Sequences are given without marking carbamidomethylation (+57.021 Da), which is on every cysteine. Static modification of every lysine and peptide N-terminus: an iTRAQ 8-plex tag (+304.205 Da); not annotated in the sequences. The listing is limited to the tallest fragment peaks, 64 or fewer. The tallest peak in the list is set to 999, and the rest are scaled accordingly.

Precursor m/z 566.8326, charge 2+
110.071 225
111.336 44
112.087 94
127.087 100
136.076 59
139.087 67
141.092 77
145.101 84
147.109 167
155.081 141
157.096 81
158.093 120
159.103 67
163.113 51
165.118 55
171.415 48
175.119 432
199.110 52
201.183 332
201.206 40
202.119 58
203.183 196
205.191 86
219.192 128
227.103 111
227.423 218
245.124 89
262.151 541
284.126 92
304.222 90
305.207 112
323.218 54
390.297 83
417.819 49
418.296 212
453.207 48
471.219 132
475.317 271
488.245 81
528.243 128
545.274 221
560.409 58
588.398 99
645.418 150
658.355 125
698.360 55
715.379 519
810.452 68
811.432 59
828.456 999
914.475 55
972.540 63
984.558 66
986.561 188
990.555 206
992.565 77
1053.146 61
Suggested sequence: LGLGPESR
Probability: 0.99
Modifications: only the fixed ones | Share of listed intensity explained: 47% | Protein: Large ribosomal subunit protein bL17m (MRPL17, A0A452ESA4) | Protein positions: 18-25 | Taxon: Capra hircus | Order not fixed by the main ion series: P5-E6
Ion assignments: 112.087 (immonium R-NH3), 127.087 (GP-CO internal), 155.081 (GP internal), 158.093 (y1-NH3), 175.119 (y1), 227.103 (PE internal), 245.124 (y2-NH3), 262.151 (y2), 284.126 (GPE internal), 390.297 (a1), 418.296 (b1), 471.219 (y4-NH3), 475.317 (b2), 488.245 (y4), 528.243 (y5-NH3), 545.274 (y5), 560.409 (a3), 588.398 (b3), 645.418 (b4), 658.355 (y6), 698.360 (y7-NH3), 715.379 (y7)

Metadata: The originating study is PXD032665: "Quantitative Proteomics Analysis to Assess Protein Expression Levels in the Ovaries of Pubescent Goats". Organism(s): Capra hircus. The enzyme used for digestion was trypsin. The mass spectrometer used for acquisition was Q Exactive HF.